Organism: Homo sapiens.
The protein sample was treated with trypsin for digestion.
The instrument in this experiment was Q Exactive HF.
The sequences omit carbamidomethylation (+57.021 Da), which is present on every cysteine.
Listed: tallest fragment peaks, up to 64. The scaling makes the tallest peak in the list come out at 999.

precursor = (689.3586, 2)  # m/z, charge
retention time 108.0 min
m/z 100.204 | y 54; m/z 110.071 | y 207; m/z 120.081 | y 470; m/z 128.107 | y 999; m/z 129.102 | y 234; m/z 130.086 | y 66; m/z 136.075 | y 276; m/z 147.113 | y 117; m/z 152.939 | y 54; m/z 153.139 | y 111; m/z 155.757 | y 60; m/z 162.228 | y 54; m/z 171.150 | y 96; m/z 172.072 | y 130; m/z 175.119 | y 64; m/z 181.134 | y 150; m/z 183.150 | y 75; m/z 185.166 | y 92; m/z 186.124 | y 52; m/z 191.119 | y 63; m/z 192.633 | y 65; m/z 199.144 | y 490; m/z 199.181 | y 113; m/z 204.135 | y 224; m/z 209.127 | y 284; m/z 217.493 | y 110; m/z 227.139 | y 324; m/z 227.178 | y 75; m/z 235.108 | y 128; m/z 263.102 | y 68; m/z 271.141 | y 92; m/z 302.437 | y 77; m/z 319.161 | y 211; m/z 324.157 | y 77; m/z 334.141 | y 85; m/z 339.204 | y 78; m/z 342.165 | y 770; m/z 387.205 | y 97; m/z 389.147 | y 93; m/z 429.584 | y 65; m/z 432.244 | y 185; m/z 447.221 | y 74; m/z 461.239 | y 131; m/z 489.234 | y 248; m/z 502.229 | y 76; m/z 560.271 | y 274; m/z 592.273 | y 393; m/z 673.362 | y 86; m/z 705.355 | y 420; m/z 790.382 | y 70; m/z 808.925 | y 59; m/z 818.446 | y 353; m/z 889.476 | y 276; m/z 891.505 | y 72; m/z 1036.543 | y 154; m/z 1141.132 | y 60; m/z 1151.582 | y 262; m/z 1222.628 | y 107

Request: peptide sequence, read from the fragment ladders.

The precursor at m/z 689.3586 with charge 2+ has a neutral mass of 1376.703 Da.

The y ions, taken from the C-terminus, build up from water plus a proton (19.018):
y1 147.113: +128.095 = K
y2 204.135: +57.022 = G
y3 319.161: +115.026 = D
y4 432.244: +113.083 = L/I
y5 592.273: +160.029 = C(+57.02)
y6 705.355: +113.082 = L/I
y7 818.446: +113.091 = L/I
y8 889.476: +71.030 = A
y9 1036.543: +147.067 = F
y10 1151.582: +115.039 = D
y11 1222.628: +71.046 = A
Subtract the last y ion from the whole peptide (MH+): 155.08 = L/I with the terminal +42.01

b ladder as read from the N-terminus, with a proton (1.007) as the base:
b 227.139: +226.132 = a stretch of undetermined residues
b 342.165: +115.026 = D
b 489.234: +147.069 = F
b 560.271: +71.037 = A
b 673.362: +113.091 = L/I

(ac)-LADFALLCLDGK, calculated mass 1376.701 Da, is the peptide that was matched. The masses do not tell L from I, so that choice is not read from the ladders.

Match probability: 0.85
Assignments: 147.113: y1 | 204.135: y2 | 319.161: y3 | 432.244: y4 | 592.273: y5 | 705.355: y6 | 818.446: y7 | 889.476: y8 | 1036.543: y9 | 1151.582: y10 | 1222.628: y11 | 227.139: b2 | 342.165: b3 | 489.234: b4 | 560.271: b5 | 673.362: b6 | 129.102: y1-H2O | 130.086: y1-NH3 | 186.124: y2-H2O | 209.127: b2-H2O | 324.157: b3-H2O | 128.107: a1 | 199.144: a2 | 461.239: a4 | 235.108: DF-CO internal | 263.102: DF internal | 334.141: ADF internal | 387.205: LLC internal | 389.147: CLD internal | 447.221: DFAL internal | 502.229: LCLD internal | 120.081: F immonium